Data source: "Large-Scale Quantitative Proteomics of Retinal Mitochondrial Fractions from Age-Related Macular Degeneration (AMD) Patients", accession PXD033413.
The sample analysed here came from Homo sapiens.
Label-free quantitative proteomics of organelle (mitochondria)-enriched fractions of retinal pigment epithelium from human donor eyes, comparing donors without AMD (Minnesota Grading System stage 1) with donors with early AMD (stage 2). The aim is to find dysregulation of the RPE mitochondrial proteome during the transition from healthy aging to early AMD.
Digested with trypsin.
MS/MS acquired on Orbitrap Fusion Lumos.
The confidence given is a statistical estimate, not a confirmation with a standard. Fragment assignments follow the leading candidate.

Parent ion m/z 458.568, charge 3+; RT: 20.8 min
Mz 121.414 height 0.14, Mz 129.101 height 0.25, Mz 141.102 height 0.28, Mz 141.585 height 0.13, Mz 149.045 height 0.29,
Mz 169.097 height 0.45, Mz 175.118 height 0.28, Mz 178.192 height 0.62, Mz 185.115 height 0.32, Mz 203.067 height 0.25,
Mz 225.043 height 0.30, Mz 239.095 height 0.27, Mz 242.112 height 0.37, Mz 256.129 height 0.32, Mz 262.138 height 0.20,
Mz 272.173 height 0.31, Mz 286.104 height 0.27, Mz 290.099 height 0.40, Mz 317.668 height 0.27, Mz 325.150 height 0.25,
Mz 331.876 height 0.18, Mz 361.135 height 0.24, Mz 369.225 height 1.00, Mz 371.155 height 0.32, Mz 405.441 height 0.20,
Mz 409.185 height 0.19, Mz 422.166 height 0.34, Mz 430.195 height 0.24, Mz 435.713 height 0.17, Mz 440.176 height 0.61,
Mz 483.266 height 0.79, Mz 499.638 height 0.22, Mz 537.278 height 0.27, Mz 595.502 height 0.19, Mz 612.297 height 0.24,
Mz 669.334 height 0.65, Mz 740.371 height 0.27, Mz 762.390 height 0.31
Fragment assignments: 369.225 y3, 483.266 y4, 669.334 y6, 185.115 y3^2, 762.390 b8, 272.173 y2, 175.118 y1, 537.278 b5, 317.668 b6^2, 740.371 y7, 409.185 HAEA internal
Top candidate: KHAEAPAGENPPR (almost certain)
Bonds covered: 8 of 12; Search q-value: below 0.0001; Protein match: Capping protein-inhibiting regulator of actin dynamics (CRACD, Q6ZU35); Location: 628-640; Organism: Homo sapiens; Stretches of unproven order: K1-A5